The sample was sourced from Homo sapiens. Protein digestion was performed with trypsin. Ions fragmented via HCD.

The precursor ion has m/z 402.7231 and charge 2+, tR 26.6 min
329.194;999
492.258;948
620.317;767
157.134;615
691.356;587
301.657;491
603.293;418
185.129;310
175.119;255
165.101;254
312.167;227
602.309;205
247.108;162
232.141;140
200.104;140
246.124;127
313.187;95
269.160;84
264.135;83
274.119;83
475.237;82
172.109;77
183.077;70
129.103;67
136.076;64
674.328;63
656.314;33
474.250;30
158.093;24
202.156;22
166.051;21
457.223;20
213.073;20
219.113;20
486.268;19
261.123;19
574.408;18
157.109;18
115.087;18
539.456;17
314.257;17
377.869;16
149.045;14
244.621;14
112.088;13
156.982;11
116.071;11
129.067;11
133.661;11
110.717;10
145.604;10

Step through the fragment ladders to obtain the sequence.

The precursor sits at m/z 402.7231 with charge 2+, so the neutral mass is 803.432 Da.

Here is the y series, read from the C-terminus and starting from water plus a proton (19.018):
y1 175.119: +156.101 = R
y2 232.141: +57.022 = G
y3 329.194: +97.053 = P
y4 492.258: +163.064 = Y
y5 620.317: +128.059 = Q
y6 691.356: +71.039 = A
Last y -> MH+ (whole peptide): 113.08 = L/I

b series, read from the N-terminus, beginning at a proton (1.007):
b2 185.129: +184.122 = a gap (could be A + L/I, in either order)
b3 313.187: +128.058 = Q

The peptide assignment is LAQYPGR, for which the calculated mass is 803.429 Da. The steps do not tell L from I, so the letters chosen there are not shown by the ladders.

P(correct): 99%
Matched peaks: 112.088 immonium R-NH3, 136.076 immonium Y, 157.109 y1-H2O, 157.134 a2, 158.093 y1-NH3, 172.109 int AQ-CO, 175.119 y1, 185.129 b2, 200.104 int AQ, 232.141 y2, 261.123 int YP, 312.167 y3-NH3, 313.187 b3, 329.194 y3, 474.250 y4-H2O, 492.258 y4, 603.293 y5-NH3, 620.317 y5, 674.328 y6-NH3, 691.356 y6